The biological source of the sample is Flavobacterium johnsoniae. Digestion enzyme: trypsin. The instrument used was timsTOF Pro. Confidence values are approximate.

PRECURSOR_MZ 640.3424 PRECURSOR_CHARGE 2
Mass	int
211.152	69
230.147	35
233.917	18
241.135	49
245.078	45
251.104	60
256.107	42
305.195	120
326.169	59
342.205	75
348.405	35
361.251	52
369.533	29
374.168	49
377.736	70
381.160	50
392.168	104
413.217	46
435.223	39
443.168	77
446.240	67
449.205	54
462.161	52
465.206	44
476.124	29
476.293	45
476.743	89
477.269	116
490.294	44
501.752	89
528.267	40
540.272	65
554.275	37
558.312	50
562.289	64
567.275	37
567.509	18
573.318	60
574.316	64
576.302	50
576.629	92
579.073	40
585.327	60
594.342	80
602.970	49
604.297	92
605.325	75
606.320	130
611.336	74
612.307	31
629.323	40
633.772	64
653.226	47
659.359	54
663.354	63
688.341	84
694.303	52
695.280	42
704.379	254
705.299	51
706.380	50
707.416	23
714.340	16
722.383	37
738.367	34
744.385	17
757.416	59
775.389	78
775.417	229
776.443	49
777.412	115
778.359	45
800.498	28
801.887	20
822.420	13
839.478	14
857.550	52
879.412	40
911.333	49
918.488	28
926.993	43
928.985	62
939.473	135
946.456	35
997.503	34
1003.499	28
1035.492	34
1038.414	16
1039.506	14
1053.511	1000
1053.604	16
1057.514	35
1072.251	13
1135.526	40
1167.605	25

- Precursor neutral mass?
  Computed: 1278.670 Da. Method: (m/z − 1.00728) × 2.

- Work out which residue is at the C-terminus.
  Lysine, symbol K.

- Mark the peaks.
  y3 +LTK 361.251
y4 +E 490.294
y5 +D 605.325
y6 +V 704.379
y7 +A 775.417
y9 +DY 1053.511
b3 +LID 342.205
b5 +YA 576.302
y2-H2O 230.147
y7-H2O 757.416
y9-H2O 1035.492
DYAV internal 449.205

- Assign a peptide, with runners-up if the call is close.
  * LIDYAVDELTK | almost certain, 99%

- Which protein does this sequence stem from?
  Large ribosomal subunit protein uL5 (rplE, A5FMY8), residues 52 to 62.

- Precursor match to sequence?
  From the calculated m/z, 640.3426, an error of -0.4 ppm follows.

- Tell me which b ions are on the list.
  b3 and b5.

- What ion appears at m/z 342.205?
  The peak at m/z 342.205 is b3: the first 3 residues (LID), charge 1+.